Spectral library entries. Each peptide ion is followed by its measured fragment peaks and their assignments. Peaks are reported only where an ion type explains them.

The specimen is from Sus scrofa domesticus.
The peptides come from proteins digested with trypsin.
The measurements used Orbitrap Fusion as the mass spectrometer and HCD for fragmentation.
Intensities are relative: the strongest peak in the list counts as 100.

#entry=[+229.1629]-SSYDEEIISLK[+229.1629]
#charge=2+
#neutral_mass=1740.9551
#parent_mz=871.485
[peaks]
(136.08, 10) [immonium Y];
(230.17, 100) [whole tag];
(317.20, 12) [b1];
(358.27, 9) [y1-H2O];
(376.28, 69) [y1];
(404.23, 11) [b2];
(489.36, 28) [y2];
(539.30, 6) [a3];
(576.39, 30) [y3];
(682.32, 35) [b4];
(689.47, 13) [y4];
(802.56, 5) [y5];
(811.36, 12) [b5];
(862.48, 15) [precursor-H2O^2];
(912.41, 7) [a6];
(931.60, 6) [y6];
(940.41, 31) [b6];
(1053.49, 21) [b7];
(1060.64, 10) [y7];
(1166.57, 9) [b8]
END
Match confidence: 99%

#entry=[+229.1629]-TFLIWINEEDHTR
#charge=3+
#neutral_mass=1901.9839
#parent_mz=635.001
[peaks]
(102.05, 6) [immonium E];
(110.07, 18) [immonium H];
(120.08, 11) [immonium F];
(159.09, 99) [immonium W];
(175.12, 23) [y1];
(230.17, 32) [whole tag];
(276.17, 10) [y2];
(331.22, 18) [b1];
(395.22, 4) [y3-H2O];
(396.20, 4) [y3-NH3];
(413.23, 44) [y3];
(478.29, 49) [b2];
(528.25, 10) [y4];
(563.37, 23) [a3];
(591.37, 100) [b3];
(657.29, 16) [y5];
(676.46, 10) [a4];
(704.45, 91) [b4];
(768.33, 4) [y6-H2O];
(786.34, 12) [y6];
(862.54, 8) [a5];
(883.36, 7) [y7-NH3];
(890.53, 12) [b5];
(900.38, 36) [y7];
(1013.46, 10) [y8];
(1199.53, 5) [y9]
END
Match confidence: 99%

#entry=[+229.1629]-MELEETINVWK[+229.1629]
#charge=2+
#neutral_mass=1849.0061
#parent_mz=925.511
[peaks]
(159.09, 5) [immonium W];
(230.17, 100) [whole tag];
(333.22, 6) [a1];
(361.21, 7) [b1];
(376.28, 58) [y1];
(490.25, 13) [b2];
(562.35, 14) [y2];
(603.34, 5) [b3];
(661.42, 6) [y3];
(732.38, 10) [b4];
(775.46, 7) [y4];
(861.42, 11) [b5];
(916.51, 5) [precursor-H2O^2];
(917.00, 9) [precursor-NH3^2];
(962.47, 11) [b6];
(1189.59, 8) [b8];
(1288.66, 4) [b9]
END
Match confidence: 99%

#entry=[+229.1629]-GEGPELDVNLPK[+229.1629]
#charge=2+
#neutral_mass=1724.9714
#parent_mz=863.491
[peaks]
(230.17, 100) [whole tag];
(287.19, 5) [b1];
(376.28, 33) [y1];
(388.24, 4) [a2];
(416.23, 14) [b2];
(473.26, 6) [b3];
(473.33, 64) [y2];
(586.41, 6) [y3];
(671.36, 3) [a5];
(699.35, 14) [b5];
(700.46, 7) [y4];
(784.44, 3) [a6];
(799.52, 11) [y5];
(812.43, 5) [b6];
(854.49, 4) [precursor-H2O^2];
(854.98, 7) [precursor-NH3^2];
(914.55, 3) [y6];
(927.46, 29) [b7];
(1026.53, 6) [b8];
(1140.57, 17) [b9];
(1225.66, 5) [a10];
(1253.66, 9) [b10]
END
Match confidence: 99%

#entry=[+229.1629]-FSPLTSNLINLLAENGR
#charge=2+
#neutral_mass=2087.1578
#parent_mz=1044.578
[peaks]
(120.08, 6) [immonium F];
(158.09, 3) [y1-NH3];
(175.12, 6) [y1];
(230.17, 100) [whole tag];
(232.14, 45) [y2];
(349.24, 15) [a1];
(377.24, 33) [b1];
(436.28, 12) [a2];
(464.27, 33) [b2];
(646.41, 5) [a4];
(674.41, 11) [b4];
(775.45, 9) [b5];
(862.49, 5) [b6];
(976.53, 13) [b7];
(1036.07, 9) [precursor-NH3^2];
(1036.56, 12) [precursor-NH3^2 isotope];
(1089.61, 9) [b8];
(1202.69, 5) [b9];
(1316.74, 4) [b10]
END
Match confidence: 90%